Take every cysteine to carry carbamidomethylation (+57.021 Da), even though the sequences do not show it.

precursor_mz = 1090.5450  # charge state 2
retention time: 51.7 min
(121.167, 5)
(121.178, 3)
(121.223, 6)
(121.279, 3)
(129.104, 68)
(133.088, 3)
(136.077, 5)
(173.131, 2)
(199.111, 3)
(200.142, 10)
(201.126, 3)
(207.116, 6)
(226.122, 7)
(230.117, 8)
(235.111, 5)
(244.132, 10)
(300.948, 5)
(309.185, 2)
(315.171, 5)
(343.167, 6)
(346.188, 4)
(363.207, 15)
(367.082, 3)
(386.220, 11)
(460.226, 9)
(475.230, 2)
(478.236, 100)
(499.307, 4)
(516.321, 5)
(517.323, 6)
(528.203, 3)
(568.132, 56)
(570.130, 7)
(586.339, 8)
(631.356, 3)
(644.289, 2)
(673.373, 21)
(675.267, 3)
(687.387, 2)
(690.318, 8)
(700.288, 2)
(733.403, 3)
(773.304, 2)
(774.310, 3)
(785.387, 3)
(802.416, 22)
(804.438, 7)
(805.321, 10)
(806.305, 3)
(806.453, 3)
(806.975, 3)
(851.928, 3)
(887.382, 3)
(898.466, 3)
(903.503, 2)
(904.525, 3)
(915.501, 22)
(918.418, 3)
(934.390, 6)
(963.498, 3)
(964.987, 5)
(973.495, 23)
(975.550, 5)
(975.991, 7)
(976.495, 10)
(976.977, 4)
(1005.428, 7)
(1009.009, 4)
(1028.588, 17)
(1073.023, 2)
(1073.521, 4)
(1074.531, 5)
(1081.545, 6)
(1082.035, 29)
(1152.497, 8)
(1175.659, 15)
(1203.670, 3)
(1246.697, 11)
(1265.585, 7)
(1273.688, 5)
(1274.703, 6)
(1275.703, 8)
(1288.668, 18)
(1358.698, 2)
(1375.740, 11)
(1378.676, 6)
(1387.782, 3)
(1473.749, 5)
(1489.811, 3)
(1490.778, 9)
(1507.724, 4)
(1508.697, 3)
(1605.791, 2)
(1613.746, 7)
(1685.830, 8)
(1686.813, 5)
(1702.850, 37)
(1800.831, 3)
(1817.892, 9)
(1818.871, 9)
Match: YAKDPDDEAFLLESSIRPN
Chance of being right: 0.99
Modified residues: none | Error: +14.7 ppm | Explained intensity: 60% | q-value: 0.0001 | Residues whose order the peaks leave open: P18-N19
Identified fragments: y2 (230.117) | y3 (386.220) | y4 (499.307) | y5 (586.339) | y6 (673.373) | y7 (802.416) | y8 (915.501) | y9 (1028.588) | y10 (1175.659) | y11 (1246.697) | y12 (1375.740) | y13 (1490.778) | y14 (1605.791) | y15 (1702.850) | y15(2+) (851.928) | y16 (1817.892) | y17(2+) (973.495) | y18(2+) (1009.009) | b2 (235.111) | b3 (363.207) | b4 (478.236) | b6 (690.318) | b8 (934.390) | b9 (1005.428) | b10 (1152.497) | b11 (1265.585) | b12 (1378.676) | b13 (1507.724) | b17(2+) (975.991) | y7-NH3 (785.387) | y13-NH3 (1473.749) | y15-NH3 (1685.830) | y17-NH3(2+) (964.987) | b4-H2O (460.226) | a2 (207.116) | precursor-H2O(2+) (1081.545) | precursor-NH3(2+) (1082.035) | int(SI-CO) (173.131) | int(AK) (200.142) | int(SI) (201.126) | int(KD) (244.132) | int(AKD) (315.171) | int(PDDEA) (528.203) | int(PDDEAF) (675.267) | imm. Y (136.077) | b17(2+) iso1 (976.495)

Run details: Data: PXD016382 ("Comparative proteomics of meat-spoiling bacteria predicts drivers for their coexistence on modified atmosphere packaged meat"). Sample details: material: bacterial cells; medium: meat simulation medium; time: exponential growth phase. The enzyme used for digestion was trypsin. The mass spectrometer used was Q Exactive HF-X, with HCD as the fragmentation method.